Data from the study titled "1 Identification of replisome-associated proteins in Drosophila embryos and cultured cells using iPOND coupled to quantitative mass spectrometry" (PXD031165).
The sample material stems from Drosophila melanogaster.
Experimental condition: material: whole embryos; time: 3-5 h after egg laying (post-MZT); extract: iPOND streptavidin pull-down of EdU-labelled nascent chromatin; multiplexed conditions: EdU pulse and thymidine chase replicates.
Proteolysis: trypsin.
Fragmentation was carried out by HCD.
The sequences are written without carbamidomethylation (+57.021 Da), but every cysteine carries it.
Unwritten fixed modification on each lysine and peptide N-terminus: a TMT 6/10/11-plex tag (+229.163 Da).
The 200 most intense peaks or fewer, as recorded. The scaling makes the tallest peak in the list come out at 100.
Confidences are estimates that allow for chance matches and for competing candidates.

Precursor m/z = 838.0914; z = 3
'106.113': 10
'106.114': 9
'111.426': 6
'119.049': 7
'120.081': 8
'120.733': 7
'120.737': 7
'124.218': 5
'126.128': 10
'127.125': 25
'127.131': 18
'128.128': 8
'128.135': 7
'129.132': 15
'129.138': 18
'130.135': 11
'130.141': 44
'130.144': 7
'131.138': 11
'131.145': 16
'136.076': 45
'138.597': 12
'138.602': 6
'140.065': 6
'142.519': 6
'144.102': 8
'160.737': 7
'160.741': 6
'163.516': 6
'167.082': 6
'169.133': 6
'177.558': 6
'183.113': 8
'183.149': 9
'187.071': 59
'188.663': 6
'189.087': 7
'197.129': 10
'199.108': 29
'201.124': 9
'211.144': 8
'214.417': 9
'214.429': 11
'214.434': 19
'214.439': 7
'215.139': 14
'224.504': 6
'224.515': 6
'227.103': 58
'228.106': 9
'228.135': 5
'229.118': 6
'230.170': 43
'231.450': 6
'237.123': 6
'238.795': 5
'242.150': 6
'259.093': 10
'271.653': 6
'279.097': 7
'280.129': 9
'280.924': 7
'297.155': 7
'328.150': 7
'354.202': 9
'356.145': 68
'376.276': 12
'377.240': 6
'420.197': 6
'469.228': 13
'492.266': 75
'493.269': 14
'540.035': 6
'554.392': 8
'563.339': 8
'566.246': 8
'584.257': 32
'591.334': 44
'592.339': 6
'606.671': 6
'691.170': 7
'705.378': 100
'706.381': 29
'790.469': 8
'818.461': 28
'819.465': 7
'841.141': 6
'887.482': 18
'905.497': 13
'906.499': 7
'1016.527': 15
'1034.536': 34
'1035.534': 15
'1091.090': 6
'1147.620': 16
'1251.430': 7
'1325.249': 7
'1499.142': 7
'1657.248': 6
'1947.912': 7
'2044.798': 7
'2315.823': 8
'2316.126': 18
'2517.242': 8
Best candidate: FDVNISELPEEIDLSTYIEG
Est. probability: 0.90
PTMs: only the fixed ones; Precursor mass error: +2.1 ppm; Backbone bonds with an ion: 8 of 19; Source protein: ATP-dependent RNA helicase WM6 (Hel25E, Q27268); Protein positions: 404-423; Protein's organism: Drosophila melanogaster; Precursor neutral mass: 2511.252 Da
Explained peaks: 705.378 is b4 | 492.266 is b2 | 356.145 is internal PEE | 187.071 is y2-H2O | 136.076 is Y immonium | 591.334 is b3 | 130.141 is reporter | 230.170 is tag ion | 1034.536 is b7 | 584.257 is internal PEEID | 706.381 is b4 iso1 | 818.461 is b5 | 127.125 is reporter | 127.131 is reporter | 887.482 is b6-H2O | 129.138 is reporter | 1147.620 is b8 | 131.145 is reporter | 1016.527 is b7-H2O | 129.132 is reporter | 1035.534 is b7 iso1 | 493.269 is b2 iso1 | 469.228 is internal ELPE | 905.497 is b6 | 131.138 is reporter | 130.135 is reporter | 126.128 is reporter | 563.339 is a3 | 790.469 is a5 | 120.081 is F immonium | 128.128 is reporter | 819.465 is b5 iso1 | 128.135 is reporter | 906.499 is b6 iso1 | 130.144 is reporter | 592.339 is b3 iso1 | 377.240 is b1